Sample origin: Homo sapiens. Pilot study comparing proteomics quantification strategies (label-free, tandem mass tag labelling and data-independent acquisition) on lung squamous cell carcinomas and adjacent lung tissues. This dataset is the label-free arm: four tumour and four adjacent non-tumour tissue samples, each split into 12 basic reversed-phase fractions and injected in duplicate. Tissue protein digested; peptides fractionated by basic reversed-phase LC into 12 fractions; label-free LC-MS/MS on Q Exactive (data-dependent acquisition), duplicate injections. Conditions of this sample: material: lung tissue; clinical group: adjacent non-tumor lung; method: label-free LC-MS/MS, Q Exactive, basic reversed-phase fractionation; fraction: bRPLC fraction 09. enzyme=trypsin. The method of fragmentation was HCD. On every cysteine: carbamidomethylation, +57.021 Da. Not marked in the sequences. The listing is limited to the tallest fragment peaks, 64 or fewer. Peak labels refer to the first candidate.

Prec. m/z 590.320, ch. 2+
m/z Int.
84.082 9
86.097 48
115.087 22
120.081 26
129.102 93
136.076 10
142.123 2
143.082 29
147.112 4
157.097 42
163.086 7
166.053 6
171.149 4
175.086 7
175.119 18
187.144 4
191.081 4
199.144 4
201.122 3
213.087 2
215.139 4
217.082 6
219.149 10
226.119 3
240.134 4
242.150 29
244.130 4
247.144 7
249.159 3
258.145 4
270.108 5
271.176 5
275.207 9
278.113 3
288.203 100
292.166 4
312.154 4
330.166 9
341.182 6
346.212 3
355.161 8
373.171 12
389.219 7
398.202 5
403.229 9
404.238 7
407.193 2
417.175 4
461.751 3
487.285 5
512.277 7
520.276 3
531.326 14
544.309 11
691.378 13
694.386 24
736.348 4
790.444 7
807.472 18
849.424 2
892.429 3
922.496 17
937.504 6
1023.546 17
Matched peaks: 84.082 is Imm-K-NH3; 86.097 is Imm-L/I; 129.102 is a1; 136.076 is Imm-Y; 157.097 is b1; 175.119 is y1; 217.082 is int(TD); 240.134 is b2-H2O; 244.130 is int(KD); 258.145 is b2; 271.176 is y2-NH3; 288.203 is y2; 292.166 is int(YK); 312.154 is int(TDL-H2O); 330.166 is int(TDL); 355.161 is b3-H2O; 373.171 is b3; 403.229 is y3; 404.238 is y6 2+; 407.193 is int(YKD); 461.751 is y7 2+; 512.277 is y8 2+; 520.276 is int(DLYK); 531.326 is y4; 694.386 is y5; 790.444 is y6-NH3; 807.472 is y6; 922.496 is y7; 1023.546 is y8
Peptide call: (carb)-ITDLYKDLR
Chance of being right: 0.99
Formula: C52H86N14O17 | Theoretical neutral mass: 1178.6295 Da | Intensity explained: 66% | Bonds covered: 8 of 8 | Organism: Homo sapiens | Stretches of unproven order: none